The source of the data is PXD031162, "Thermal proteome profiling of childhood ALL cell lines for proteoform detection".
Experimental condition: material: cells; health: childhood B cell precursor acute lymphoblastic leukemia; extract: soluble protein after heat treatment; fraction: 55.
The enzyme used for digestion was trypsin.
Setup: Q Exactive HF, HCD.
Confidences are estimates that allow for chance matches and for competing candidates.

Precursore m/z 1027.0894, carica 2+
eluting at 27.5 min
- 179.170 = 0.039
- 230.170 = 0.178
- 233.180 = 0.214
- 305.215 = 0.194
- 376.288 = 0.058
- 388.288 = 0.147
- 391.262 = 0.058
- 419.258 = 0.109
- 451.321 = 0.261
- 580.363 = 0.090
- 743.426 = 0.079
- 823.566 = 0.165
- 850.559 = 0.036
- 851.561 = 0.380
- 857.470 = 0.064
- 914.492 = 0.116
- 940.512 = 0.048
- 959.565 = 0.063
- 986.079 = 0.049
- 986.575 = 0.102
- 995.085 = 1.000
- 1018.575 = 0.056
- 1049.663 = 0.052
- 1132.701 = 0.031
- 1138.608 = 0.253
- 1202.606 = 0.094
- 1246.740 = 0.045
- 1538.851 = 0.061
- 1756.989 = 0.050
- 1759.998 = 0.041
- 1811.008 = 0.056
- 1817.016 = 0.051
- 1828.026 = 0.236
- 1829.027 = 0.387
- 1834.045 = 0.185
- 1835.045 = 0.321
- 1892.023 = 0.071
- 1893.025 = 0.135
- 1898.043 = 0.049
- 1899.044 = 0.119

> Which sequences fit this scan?
[+304.2071]-NK[+304.2071]PTM[+15.9949]NYEK[+304.2071]
Match probability: 99%
Close rivals: none

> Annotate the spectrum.
- cleaved tag, 305.215
- a1, 391.262
- b1, 419.258
- y1, 451.321
- y2, 580.363
- y3, 743.426
- a2, 823.566
- b2, 851.561
- y4, 857.470
- y5-CH4SO, 940.512
- prec-CH4SO++, 995.085
- prec-NH3++, 1018.575
- b4, 1049.663
- b5-CH4SO, 1132.701
- y7-CH4SO, 1138.608
- y7, 1202.606
- b6-CH4SO, 1246.740
- b8-CH4SO, 1538.851

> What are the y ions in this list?
y1, y2, y3, y4 and y7.

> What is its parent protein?
GA-binding protein alpha chain (GABPA, Q06546), residues 365 to 373.

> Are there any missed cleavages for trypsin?
No, none.

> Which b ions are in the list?
b1, b2 and b4.